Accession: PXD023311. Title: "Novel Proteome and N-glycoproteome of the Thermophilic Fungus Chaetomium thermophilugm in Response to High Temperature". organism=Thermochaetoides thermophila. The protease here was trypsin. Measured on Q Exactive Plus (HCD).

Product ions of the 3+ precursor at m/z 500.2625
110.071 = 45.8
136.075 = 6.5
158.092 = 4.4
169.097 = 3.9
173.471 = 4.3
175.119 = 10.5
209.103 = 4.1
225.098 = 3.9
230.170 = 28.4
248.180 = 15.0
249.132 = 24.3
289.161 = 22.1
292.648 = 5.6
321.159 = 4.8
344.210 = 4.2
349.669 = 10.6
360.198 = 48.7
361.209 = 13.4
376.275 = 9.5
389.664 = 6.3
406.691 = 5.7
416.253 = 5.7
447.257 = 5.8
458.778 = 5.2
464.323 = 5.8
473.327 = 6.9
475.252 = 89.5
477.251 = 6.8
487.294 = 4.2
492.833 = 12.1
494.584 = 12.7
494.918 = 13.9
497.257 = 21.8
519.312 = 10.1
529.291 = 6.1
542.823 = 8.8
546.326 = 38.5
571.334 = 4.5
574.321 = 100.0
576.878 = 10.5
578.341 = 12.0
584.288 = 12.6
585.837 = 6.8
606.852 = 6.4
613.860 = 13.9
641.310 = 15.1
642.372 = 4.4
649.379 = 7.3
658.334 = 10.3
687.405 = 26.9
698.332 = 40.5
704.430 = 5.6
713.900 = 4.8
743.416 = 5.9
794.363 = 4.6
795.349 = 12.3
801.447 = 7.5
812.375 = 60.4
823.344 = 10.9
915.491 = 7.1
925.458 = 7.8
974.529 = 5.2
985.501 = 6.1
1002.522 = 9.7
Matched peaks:
mz,ion
110.071,imm H
158.092,y1-17
175.119,y1
209.103,HA internal
225.098,SH internal
230.170,whole tag
249.132,y5^2
289.161,y3
292.648,y6^2
321.159,y7^2
349.669,y8^2
360.198,y4
361.209,b1
406.691,y9^2
447.257,a2
475.252,b2
494.584,prec-17^3
494.918,prec-17^3 isotope
497.257,y5
546.326,a3
574.321,b3
584.288,y6
641.310,y7
687.405,b4
698.332,y8
794.363,y9-18
795.349,y9-17
801.447,b5
812.375,y9
915.491,b7
925.458,y10
974.529,a8
985.501,b8-17
1002.522,b8
Proposed peptide: (tmt)-MNVLNGGSHAGGR
Probability correct: 99%
Other possibilities: none found
Mods: a TMT 6/10/11-plex tag on the N-terminus | Formula: C58[13C]4H104N21[15N]O19S | Cleavages seen: 11 of 12 | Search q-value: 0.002 | Neutral mass: 1497.766 Da | Cleavage: one end was not made by the enzyme | Stretches of unproven order: none